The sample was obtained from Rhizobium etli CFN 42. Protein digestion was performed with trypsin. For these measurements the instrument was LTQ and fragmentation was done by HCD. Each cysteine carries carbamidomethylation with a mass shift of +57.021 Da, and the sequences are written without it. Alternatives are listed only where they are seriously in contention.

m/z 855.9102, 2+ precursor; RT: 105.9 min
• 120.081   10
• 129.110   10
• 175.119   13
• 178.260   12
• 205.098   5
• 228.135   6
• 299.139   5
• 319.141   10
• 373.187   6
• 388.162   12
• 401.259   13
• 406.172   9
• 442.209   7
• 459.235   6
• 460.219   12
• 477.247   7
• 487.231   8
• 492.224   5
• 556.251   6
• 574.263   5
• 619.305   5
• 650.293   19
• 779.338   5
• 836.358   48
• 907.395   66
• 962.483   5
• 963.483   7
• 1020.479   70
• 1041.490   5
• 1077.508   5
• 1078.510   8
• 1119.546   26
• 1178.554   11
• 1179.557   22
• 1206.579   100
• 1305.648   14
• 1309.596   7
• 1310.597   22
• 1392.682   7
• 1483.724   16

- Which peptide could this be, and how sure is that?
  1. FGNSVSVIAGEGTGMER - 0.99

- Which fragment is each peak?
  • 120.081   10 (F immonium)
• 129.110   10 (?)
• 175.119   13 (y1)
• 178.260   12 (?)
• 205.098   5 (b2)
• 228.135   6 (?)
• 299.139   5 (?)
• 319.141   10 (b3)
• 373.187   6 (?)
• 388.162   12 (b4-H2O)
• 401.259   13 (?)
• 406.172   9 (b4)
• 442.209   7 (?)
• 459.235   6 (?)
• 460.219   12 (?)
• 477.247   7 (?)
• 487.231   8 (b5-H2O)
• 492.224   5 (y4)
• 556.251   6 (?)
• 574.263   5 (b6-H2O)
• 619.305   5 (?)
• 650.293   19 (y6)
• 779.338   5 (y7)
• 836.358   48 (y8)
• 907.395   66 (y9)
• 962.483   5 (?)
• 963.483   7 (?)
• 1020.479   70 (y10)
• 1041.490   5 (?)
• 1077.508   5 (?)
• 1078.510   8 (?)
• 1119.546   26 (y11)
• 1178.554   11 (?)
• 1179.557   22 (?)
• 1206.579   100 (y12)
• 1305.648   14 (y13)
• 1309.596   7 (?)
• 1310.597   22 (?)
• 1392.682   7 (y14)
• 1483.724   16 (?)

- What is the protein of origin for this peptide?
  Modulator of DNA gyrase protein (pmbA, Q2KBY4), residues 177 to 193.